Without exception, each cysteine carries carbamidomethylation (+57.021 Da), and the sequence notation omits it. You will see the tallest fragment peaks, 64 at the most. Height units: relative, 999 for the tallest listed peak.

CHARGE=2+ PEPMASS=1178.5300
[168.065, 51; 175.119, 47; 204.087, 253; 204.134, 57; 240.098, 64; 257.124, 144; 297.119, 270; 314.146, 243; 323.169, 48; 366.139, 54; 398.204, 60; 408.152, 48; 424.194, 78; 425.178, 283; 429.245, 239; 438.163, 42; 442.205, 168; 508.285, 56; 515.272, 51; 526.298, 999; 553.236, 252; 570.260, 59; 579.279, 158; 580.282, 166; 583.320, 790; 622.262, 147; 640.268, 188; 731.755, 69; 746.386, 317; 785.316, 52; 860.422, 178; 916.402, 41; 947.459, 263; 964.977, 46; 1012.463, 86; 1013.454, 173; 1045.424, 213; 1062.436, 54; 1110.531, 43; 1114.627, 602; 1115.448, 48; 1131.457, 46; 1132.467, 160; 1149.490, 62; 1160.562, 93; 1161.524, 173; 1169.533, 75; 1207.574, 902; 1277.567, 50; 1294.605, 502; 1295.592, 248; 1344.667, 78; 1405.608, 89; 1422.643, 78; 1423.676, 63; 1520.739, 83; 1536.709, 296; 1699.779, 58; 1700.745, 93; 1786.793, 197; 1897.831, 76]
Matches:
#1 QGQQQSYNQSPYSNYGPPQGK, secure, 98%
PTMs: none
Calculated mass: 2355.0516 Da
Precursor mass error: -2.6 ppm
Cleavages seen: 15 of 20
Organism: Homo sapiens
Measured neutral mass: 2355.045 Da
Order not fixed by the main ion series: Q1-Q3, N8-Q9, P18-Q19, G20-K21
Fragment ions: 204.134: y2; 257.124: internal-QQ; 297.119: b3-NH3; 314.146: b3; 323.169: internal-PPQ; 424.194: b4-H2O; 425.178: b4-NH3; 429.245: y4; 442.205: b4; 526.298: y5; 553.236: b5-NH3; 570.260: b5; 583.320: y6; 640.268: b6-NH3; 746.386: y7; 860.422: y8; 947.459: y9; 1013.454: y18-NH3^2+; 1045.424: b9-NH3; 1110.531: y10; 1132.467: b10-NH3; 1149.490: b10; 1169.533: p-H2O^2+; 1207.574: y11; 1277.567: y12-NH3; 1294.605: y12; 1536.709: y14; 1699.779: y15; 1786.793: y16; 1897.831: y17-NH3

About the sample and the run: The sample was prepared from Homo sapiens. Recorded for this sample: strain: OVISE; material: cultured cells; genotype: ARID1A mutant with tet-inducible wild-type ARID1A; treatment: vehicle (DMSO); time: 96 h; medium: RPMI 1640 with 10% fetal calf serum. The peptide ions were fragmented by HCD.